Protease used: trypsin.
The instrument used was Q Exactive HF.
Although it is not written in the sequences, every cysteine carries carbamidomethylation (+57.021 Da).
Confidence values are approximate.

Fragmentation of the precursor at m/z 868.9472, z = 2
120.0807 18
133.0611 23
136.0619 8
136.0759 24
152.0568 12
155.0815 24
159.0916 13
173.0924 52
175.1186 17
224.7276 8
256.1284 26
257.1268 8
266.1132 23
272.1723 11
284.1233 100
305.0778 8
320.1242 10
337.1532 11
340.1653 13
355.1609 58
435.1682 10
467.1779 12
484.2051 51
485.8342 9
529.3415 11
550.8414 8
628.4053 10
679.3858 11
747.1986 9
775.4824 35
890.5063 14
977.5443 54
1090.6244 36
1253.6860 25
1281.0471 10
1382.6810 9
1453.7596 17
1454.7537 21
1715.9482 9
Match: (+26)-EQAEYISDFVIAGLR
Assignment confidence: probable
Also possible: none close
Mods: an acetaldehyde adduct on the N-terminus | Precursor error: +1.0 ppm | Matched intensity: 68% | Bonds covered: 10 of 14 | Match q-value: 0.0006 | Protein: Ice nucleation protein (PROFUN_00189, A0A2P6P0Y4) | Position in protein: 421-435 | Organism: Planoprotostelium fungivorum | Precursor neutral mass: 1735.880 Da | Residues whose order the peaks leave open: E1-Q2, I11-L14
Marked peaks: {"y1": 175.12, "y5": 529.34, "y6": 628.41, "y7": 775.48, "y8": 890.51, "y9": 977.54, "y10": 1090.62, "y11": 1253.69, "y13": 1453.76, "b2": 284.12, "b3": 355.16, "b4": 484.21, "b2-H2O": 266.11, "b3-H2O": 337.15, "b4-NH3": 467.18, "a2": 256.13, "immonium F": 120.08, "immonium Y": 136.08, "y13 13C": 1454.75}